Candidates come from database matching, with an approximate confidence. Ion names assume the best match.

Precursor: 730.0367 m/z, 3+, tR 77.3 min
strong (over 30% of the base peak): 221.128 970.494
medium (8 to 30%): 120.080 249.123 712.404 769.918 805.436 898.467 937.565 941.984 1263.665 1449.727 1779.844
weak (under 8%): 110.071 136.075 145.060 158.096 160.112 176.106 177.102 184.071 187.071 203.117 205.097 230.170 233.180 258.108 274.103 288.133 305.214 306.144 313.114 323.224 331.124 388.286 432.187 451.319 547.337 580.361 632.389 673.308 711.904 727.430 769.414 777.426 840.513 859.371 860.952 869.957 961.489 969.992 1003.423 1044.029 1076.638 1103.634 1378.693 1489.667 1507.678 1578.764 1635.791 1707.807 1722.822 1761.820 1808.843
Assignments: 451.319 y1 +K(tmtpro); 580.361 y2 +E; 727.430 y3 +F; 840.513 y4 +L; 937.565 y5 +P; 547.337 y6^2 +R; 632.389 y8^2 +GL; 712.404 y9^2 +C(cam); 769.918 y10^2 +D; 805.436 y11^2 +A; 869.957 y12^2 +E; 898.467 y13^2 +G; 941.984 y14^2 +S; 970.494 y15^2 +G; 1044.029 y16^2 +F; 249.123 b2 +TF; 306.144 b3 +G; 1076.638 y6-NH3; 860.952 y12-H2O^2; 961.489 y15-H2O^2; 288.133 b3-H2O; 432.187 b5-H2O; 221.128 a2; 145.060 internal GS; 177.102 internal FG-CO; 187.071 internal GE; 205.097 internal FG; 258.108 internal GEA; 274.103 internal SGE; 331.124 internal GSGE; 120.080 Imm-F; 305.214 cleaved tag
Plausible peptides:
1) TFGSGEADC(cam)GLRPLFEK(tmtpro) 99%
PTMs: carbamidomethylation on C9 and a TMTpro tag on K17; Matched intensity: 75%; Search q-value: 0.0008; Protein: Prothrombin (F2, P00734)

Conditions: The sample comes from Homo sapiens. The peptides result from digestion with trypsin. Instrument used: Orbitrap Exploris 480. Fragmentation used: HCD.